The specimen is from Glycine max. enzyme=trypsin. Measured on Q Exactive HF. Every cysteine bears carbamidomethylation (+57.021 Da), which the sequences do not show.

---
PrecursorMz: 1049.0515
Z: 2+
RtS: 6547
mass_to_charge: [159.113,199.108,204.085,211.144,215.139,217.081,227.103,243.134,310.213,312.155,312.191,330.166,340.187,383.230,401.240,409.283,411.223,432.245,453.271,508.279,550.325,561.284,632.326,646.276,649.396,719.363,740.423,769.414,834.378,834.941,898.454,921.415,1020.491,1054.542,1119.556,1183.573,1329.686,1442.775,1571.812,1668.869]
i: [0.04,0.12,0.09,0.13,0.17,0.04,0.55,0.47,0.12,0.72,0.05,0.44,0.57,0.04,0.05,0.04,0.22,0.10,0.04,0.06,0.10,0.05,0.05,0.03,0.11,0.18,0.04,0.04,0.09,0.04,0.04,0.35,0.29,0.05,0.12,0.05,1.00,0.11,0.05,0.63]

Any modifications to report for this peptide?
No modifications to list.

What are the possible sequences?
IESVPELPLVVSDSAEGVEK
Confidence in the match: confident

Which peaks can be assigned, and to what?
PE-CO internal at 199.108, LP internal at 211.144, a2 at 215.139, ES internal at 217.081, PE internal at 227.103, b2 at 243.134, PLV internal at 310.213, b3-H2O at 312.155, b3 at 330.166, PEL internal at 340.187, PLVV internal at 409.283, b4-H2O at 411.223, y4 at 432.245, ELPL internal at 453.271, b5-H2O at 508.279, PELPL internal at 550.325, y5 at 561.284, y6 at 632.326, PELPLV internal at 649.396, y7 at 719.363, y8 at 834.378, y16^2+ at 834.941, y9 at 921.415, y10 at 1020.491, y11 at 1119.556, y13 at 1329.686, y14 at 1442.775, y15 at 1571.812, y16 at 1668.869

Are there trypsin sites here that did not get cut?
No.

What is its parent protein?
Large ribosomal subunit protein uL4 C-terminal domain-containing protein (LOC100779764, I1LZ03), residues 148 to 167.

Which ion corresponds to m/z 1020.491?
m/z 1020.491 is identified as y10, representing the last 10 residues (VSDSAEGVEK), charge 1+.

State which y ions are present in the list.
y4, y5, y6, y7, y8, y9, y10, y11, y13, y14, y15 and y16.